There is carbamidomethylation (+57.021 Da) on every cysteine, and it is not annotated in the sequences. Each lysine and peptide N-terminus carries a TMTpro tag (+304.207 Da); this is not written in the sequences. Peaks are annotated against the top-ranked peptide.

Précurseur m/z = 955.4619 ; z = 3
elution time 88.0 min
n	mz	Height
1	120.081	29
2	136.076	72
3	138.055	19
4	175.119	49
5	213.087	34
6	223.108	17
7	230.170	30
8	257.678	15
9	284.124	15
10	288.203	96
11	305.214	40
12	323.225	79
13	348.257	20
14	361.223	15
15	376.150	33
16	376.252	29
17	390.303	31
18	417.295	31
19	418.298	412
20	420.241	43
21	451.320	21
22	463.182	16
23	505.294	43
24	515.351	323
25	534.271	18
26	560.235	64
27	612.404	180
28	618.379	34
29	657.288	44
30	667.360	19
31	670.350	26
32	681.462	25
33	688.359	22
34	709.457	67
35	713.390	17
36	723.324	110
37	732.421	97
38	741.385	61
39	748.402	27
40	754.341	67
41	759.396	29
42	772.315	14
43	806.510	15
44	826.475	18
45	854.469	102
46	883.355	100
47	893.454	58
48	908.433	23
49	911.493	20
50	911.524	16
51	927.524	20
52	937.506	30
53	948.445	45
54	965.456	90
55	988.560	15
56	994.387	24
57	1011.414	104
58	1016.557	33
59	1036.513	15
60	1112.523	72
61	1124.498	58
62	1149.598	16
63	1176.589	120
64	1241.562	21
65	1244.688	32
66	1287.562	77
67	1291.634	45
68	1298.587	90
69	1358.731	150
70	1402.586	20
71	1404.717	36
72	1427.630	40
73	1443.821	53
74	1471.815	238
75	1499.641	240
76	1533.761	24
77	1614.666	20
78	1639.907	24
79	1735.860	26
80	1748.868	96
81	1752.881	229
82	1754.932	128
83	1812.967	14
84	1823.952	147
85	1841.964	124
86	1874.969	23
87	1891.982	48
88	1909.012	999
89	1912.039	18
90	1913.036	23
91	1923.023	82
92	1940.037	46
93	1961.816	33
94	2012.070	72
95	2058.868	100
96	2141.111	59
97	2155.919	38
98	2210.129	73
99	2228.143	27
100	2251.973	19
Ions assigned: imm Y = 136.08, y1 = 175.12, intact tag = 305.21, int(YDP) = 376.15, a1 = 390.30, b1 = 418.30, int(PSYD) = 463.18, b2 = 515.35, int(PPSYD) = 560.24, b3 = 612.40, int(PPPSYD) = 657.29, a4 = 681.46, b4 = 709.46, y5 = 723.32, b5 = 806.51, y6 = 883.36, y7-NH3 = 994.39, y7 = 1011.41, y8 = 1124.50, y9 = 1287.56, y10 = 1402.59, y11 = 1499.64, y12 = 1614.67, y15 = 1961.82, y16 = 2058.87, y17 = 2155.92
Putative IDs: {"LPPPPPPSYDPDYIQCPYCQR": "99%"}
PTMs: only the fixed ones
Monoisotopic mass: 2863.3634 Da
Error: +0.2 ppm
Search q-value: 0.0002
Measured neutral mass: 2863.364 Da
Order not fixed by the main ion series: P7-Y9, P17-Q20

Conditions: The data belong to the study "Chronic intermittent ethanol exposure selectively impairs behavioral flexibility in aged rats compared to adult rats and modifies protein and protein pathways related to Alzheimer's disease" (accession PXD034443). Species sampled: Rattus norvegicus. Cleavage enzyme: trypsin. Run on Q Exactive HF.